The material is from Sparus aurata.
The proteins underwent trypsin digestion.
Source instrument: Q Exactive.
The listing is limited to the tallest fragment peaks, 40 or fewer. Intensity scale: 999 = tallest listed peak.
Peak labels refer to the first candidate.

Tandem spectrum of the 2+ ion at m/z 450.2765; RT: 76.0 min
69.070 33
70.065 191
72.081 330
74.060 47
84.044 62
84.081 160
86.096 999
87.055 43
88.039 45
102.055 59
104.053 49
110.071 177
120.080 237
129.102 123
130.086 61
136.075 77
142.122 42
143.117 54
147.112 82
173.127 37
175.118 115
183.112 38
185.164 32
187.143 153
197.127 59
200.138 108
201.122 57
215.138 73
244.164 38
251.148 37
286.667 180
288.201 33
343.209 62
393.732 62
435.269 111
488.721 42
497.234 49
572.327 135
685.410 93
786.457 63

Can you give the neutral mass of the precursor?
898.538 Da, which is the difference m/z − 1.00728 multiplied by 2.

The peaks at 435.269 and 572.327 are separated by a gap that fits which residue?
Gap 137.058: histidine (H), residue mass 137.059.

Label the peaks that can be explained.
175.118 y(1)
288.201 y(2)
435.269 y(3)
572.327 y(4)
286.667 y(4)++
685.410 y(5)
343.209 y(5)++
786.457 y(6)
393.732 y(6)++
215.138 b(2)
197.127 b(2)-H2O
187.143 a(2)
251.148 internal LH
74.060 imm(T)
86.096 imm(L/I)
110.071 imm(H)
120.080 imm(F)

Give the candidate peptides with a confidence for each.
ITLHFLR, confident, 99%

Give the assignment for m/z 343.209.
For m/z 343.209, the assignment is y(5)++: the last 5 residues (LHFLR), charge 2+.

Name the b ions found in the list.
b2.

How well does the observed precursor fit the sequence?
Calculated m/z: 450.2767; error: -0.5 ppm.

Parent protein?
NACHT domain-containing protein (A0A671WF72), residues 137 to 143 (not unique: other genes encoding it, 89).